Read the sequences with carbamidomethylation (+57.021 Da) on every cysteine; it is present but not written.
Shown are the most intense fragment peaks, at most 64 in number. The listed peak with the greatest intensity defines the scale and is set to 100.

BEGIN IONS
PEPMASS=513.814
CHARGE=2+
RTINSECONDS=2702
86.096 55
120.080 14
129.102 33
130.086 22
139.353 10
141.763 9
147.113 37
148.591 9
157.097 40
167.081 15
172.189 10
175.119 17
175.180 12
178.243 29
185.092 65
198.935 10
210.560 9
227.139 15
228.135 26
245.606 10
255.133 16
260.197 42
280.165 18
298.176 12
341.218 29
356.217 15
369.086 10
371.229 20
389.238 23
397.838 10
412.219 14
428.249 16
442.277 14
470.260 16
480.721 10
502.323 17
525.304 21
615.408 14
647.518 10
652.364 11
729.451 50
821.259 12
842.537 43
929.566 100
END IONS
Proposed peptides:
1. PSINLIEIK - firm
Chemical formula: C47H83N11O14; Cleavages seen: 8 of 8; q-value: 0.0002; Peptide ends: one end was not made by the enzyme; Order taken from the database: none
Peak labels: 86.096 immonium L/I, 129.102 y1-H2O, 130.086 y1-NH3, 147.113 y1, 157.097 a2, 167.081 b2-H2O, 185.092 b2, 228.135 int. IN, 260.197 y2, 280.165 b3-H2O, 298.176 b3, 341.218 int. INL, 356.217 int. LIE, 371.229 y3-H2O, 389.238 y3, 412.219 b4, 428.249 int. SINL, 470.260 int. NLIE, 502.323 y4, 525.304 b5, 615.408 y5, 729.451 y6, 842.537 y7, 929.566 y8

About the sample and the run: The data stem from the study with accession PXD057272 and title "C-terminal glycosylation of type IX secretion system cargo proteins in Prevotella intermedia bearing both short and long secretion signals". Sample organism: Prevotella intermedia ATCC 25611 = DSM 20706. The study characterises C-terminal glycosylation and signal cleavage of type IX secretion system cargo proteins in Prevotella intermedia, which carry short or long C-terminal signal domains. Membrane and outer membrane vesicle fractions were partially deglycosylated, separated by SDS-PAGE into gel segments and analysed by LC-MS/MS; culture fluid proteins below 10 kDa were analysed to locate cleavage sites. The protease here was trypsin. Instrument: Orbitrap Fusion Lumos.